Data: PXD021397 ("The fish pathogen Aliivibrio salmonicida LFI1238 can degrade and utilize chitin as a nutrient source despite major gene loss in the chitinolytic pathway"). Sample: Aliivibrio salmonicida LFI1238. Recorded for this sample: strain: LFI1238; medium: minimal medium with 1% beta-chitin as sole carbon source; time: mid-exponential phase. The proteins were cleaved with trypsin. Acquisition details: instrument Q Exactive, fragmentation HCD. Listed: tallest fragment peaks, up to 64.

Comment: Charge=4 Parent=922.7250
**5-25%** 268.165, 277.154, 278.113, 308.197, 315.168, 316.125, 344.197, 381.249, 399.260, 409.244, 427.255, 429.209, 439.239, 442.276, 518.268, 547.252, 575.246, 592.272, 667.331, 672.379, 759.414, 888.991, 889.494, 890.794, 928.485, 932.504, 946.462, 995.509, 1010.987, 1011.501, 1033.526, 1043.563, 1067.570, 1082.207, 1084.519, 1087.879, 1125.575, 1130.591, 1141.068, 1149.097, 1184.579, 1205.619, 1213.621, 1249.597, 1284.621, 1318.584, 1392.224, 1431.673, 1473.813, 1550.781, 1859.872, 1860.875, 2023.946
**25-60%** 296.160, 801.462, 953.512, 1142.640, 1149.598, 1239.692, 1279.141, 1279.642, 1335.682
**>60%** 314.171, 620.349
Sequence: ELALYNSNIIMEYLDERFPHPPLMPVYPVAR (very high)
Modifications: none; Calculated monoisotopic mass: 3686.8629 Da; Bonds covered: 17 of 30; Species: Aliivibrio salmonicida; Measured neutral mass: 3686.871 Da; Order not fixed by the main ion series: E1-A3, N6-N8, L14-D15, R17-F18, P19-H20, P22-L23, P25-Y27, P28-R31
Peaks accounted for: {"268.165": "PVA internal", "277.154": "LY internal", "278.113": "YN internal", "296.160": "b3-H2O", "308.197": "PPL internal", "314.171": "b3", "315.168": "SNI internal", "316.125": "NSN internal", "344.197": "y6-NH3++", "399.260": "a4", "409.244": "b4-H2O", "427.255": "b4", "429.209": "NSNI internal", "439.239": "PPLM internal", "442.276": "y4", "620.349": "y11++", "801.462": "y7", "888.991": "y15++", "889.494": "y15++ 13C", "890.794": "y22+++", "928.485": "y23+++", "932.504": "y8", "953.512": "y16++", "1033.526": "y26+++", "1067.570": "y18++", "1087.879": "y27+++", "1125.575": "y28+++", "1142.640": "y10", "1149.097": "y19++", "1149.598": "y19++ 13C", "1213.621": "y20++", "1239.692": "y11", "1279.141": "y21++", "1279.642": "y21++ 13C", "1335.682": "y22++", "1392.224": "y23++", "1473.813": "y13"}